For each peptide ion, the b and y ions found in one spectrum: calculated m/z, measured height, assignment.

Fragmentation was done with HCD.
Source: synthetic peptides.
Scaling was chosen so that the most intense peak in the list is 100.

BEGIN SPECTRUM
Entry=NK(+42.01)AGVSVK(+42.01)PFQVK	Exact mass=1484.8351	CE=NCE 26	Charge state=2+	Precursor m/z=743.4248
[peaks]
285.156 [100] = b2
1201.694 [87] = y11
974.567 [77] = y8
1130.657 [72] = y10
618.361 [66] = y5
356.193 [37] = b3
788.466 [30] = y6
512.283 [17] = b5
413.214 [16] = b4
887.535 [16] = y7
1073.635 [13] = y9
868.489 [10] = b8
686.403 [5] = y12^2
246.181 [4] = y2
147.113 [3] = y1
374.240 [3] = y3
599.315 [3] = b6
698.383 [3] = b7
521.308 [2] = y4
601.351 [2] = y11^2
1339.737 [2] = b12
1240.668 [1] = b11
END SPECTRUM

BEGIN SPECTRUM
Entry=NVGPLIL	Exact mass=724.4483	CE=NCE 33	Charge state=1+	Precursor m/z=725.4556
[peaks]
455.323 [100] = y4
214.119 [87] = b2
481.277 [83] = b5
245.186 [79] = y2
594.361 [72] = b6
512.344 [46] = y5
271.140 [38] = b3
368.193 [13] = b4
611.413 [8] = y6
END SPECTRUM

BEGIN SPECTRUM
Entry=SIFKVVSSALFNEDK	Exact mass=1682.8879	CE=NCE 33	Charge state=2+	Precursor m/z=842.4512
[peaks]
1109.547 [100] = y10
1010.479 [75] = y9
1208.616 [68] = y11
575.355 [59] = b5
201.123 [40] = b2
652.294 [35] = y5
505.225 [34] = y4
923.447 [27] = y8
668.859 [21] = y12^2
348.192 [19] = b3
765.378 [19] = y6
262.140 [18] = y2
836.415 [17] = y7
674.424 [16] = b6
1336.711 [16] = y12
742.393 [15] = y13^2
476.287 [12] = b4
147.113 [9] = y1
1483.779 [9] = y13
391.182 [8] = y3
919.525 [6] = b9
1032.609 [5] = b10
761.456 [4] = b7
1179.677 [2] = b11
1537.790 [1] = b14
END SPECTRUM

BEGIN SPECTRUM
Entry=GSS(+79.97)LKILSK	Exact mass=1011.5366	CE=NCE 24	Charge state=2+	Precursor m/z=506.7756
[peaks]
701.492 [100] = y6
434.749 [42] = y7^2
234.145 [41] = y2
588.408 [31] = y5
147.113 [29] = y1
460.313 [29] = y4
779.406 [26] = b7
347.229 [25] = y3
866.438 [19] = b8
351.250 [17] = y6^2
666.322 [17] = b6
312.059 [13] = b3
478.265 [10] = y8^2
145.061 [5] = b2
553.238 [4] = b5
END SPECTRUM

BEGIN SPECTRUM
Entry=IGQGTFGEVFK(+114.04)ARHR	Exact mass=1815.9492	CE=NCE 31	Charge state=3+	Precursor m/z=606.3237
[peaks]
852.440 [100] = y14^2
759.900 [81] = y12^2
607.331 [70] = y9^2
680.865 [24] = y10^2
731.389 [19] = y11^2
823.929 [15] = y13^2
175.119 [13] = y1
514.299 [8] = y7^2
171.113 [7] = b2
299.171 [5] = b3
578.820 [5] = y8^2
675.346 [5] = b12^2
312.178 [3] = y2
464.765 [3] = y6^2
END SPECTRUM

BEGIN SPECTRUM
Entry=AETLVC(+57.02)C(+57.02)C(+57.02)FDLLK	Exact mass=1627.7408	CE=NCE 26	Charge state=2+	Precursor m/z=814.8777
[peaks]
1115.468 [100] = y8
1214.537 [51] = y9
302.135 [37] = b3
415.219 [29] = b4
955.438 [24] = y7
514.287 [20] = b5
201.087 [15] = b2
714.838 [12] = y11^2
147.113 [10] = y1
260.197 [10] = y2
795.407 [9] = y6
558.238 [8] = y8^2
607.772 [8] = y9^2
1327.621 [8] = y10
488.308 [7] = y4
373.281 [6] = y3
398.207 [5] = y6^2
664.314 [5] = y10^2
1428.668 [5] = y11
635.376 [3] = y5
674.318 [3] = b6
1256.474 [3] = b10
END SPECTRUM

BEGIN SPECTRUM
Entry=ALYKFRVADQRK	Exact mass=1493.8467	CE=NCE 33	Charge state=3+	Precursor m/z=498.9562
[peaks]
655.870 [100] = y10^2
431.272 [45] = y3
574.338 [42] = y9^2
510.291 [33] = y8^2
185.128 [10] = b2
712.412 [10] = y11^2
475.285 [9] = b8^2
532.798 [5] = b9^2
147.113 [3] = y1
617.337 [3] = y5
716.405 [3] = y6
303.214 [2] = y2
546.299 [2] = y4
436.757 [1] = y7^2
END SPECTRUM

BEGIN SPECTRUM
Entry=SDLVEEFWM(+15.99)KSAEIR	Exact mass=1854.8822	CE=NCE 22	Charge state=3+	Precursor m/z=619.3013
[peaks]
721.343 [100] = y11^2
770.877 [57] = y12^2
316.150 [28] = b3
827.419 [28] = y13^2
656.821 [16] = y10^2
415.219 [12] = b4
203.066 [10] = b2
592.300 [8] = y9^2
518.766 [4] = y8^2
288.203 [3] = y2
417.246 [3] = y3
488.283 [3] = y4
544.261 [3] = b5
575.315 [3] = y5
884.932 [3] = y14^2
352.208 [2] = y6^2
425.726 [2] = y7^2
288.161 [1] = y5^2
END SPECTRUM

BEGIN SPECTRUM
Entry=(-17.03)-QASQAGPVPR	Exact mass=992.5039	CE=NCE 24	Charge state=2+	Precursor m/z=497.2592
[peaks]
525.314 [100] = y5
272.172 [74] = y2
469.204 [48] = b5
596.352 [42] = y6
398.167 [38] = b4
468.293 [37] = y4
526.226 [26] = b6
722.347 [7] = b8
406.225 [6] = y8^2
362.709 [5] = y7^2
175.119 [4] = y1
270.108 [4] = b3
623.278 [4] = b7
371.240 [2] = y3
183.076 [1] = b2
END SPECTRUM

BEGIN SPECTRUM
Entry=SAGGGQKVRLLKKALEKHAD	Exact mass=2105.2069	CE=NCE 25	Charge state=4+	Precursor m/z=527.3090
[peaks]
650.053 [100] = y18^3
159.076 [17] = b2
631.046 [6] = y17^3
673.732 [6] = y19^3
END SPECTRUM

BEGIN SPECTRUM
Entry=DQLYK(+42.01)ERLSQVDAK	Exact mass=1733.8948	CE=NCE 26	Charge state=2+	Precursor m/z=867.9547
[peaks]
810.441 [100] = y13^2
218.150 [96] = y2
1517.759 [92] = b12
333.177 [38] = y3
244.093 [34] = b2
1402.733 [30] = b11
689.870 [24] = y11^2
357.177 [23] = b3
1588.797 [22] = b13
1303.664 [21] = b10
147.113 [18] = y1
1088.573 [17] = b8
746.412 [16] = y12^2
1215.669 [16] = y10
1175.605 [13] = b9
647.336 [9] = y6
1045.564 [9] = y9
432.245 [8] = y4
916.521 [8] = y8
759.383 [7] = b12^2
652.336 [6] = b10^2
END SPECTRUM

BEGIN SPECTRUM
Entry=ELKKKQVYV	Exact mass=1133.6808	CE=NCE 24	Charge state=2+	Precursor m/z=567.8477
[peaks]
509.308 [100] = b8^2
446.784 [43] = y7^2
503.326 [43] = y8^2
281.150 [29] = y2
854.546 [29] = b7
764.466 [14] = y6
END SPECTRUM

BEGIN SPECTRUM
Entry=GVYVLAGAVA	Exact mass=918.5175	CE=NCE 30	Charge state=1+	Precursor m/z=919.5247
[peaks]
320.160 [100] = b3
419.229 [65] = b4
731.409 [46] = b8
660.372 [25] = b7
532.313 [24] = b5
603.350 [20] = b6
388.219 [14] = y5
501.303 [12] = y6
317.182 [11] = y4
189.123 [4] = y2
830.477 [4] = b9
END SPECTRUM

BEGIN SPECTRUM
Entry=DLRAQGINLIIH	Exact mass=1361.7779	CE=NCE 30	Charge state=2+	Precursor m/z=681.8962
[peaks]
156.077 [100] = y1
1094.632 [57] = b10
269.161 [53] = y2
1207.716 [44] = b11
981.548 [31] = b9
491.277 [29] = b9^2
624.383 [26] = y11^2
868.464 [20] = b8
434.735 [18] = b8^2
754.421 [7] = b7
382.245 [4] = y3
547.819 [3] = b10^2
229.118 [2] = b2
377.714 [2] = b7^2
567.841 [2] = y10^2
584.315 [2] = b5
609.372 [2] = y5
END SPECTRUM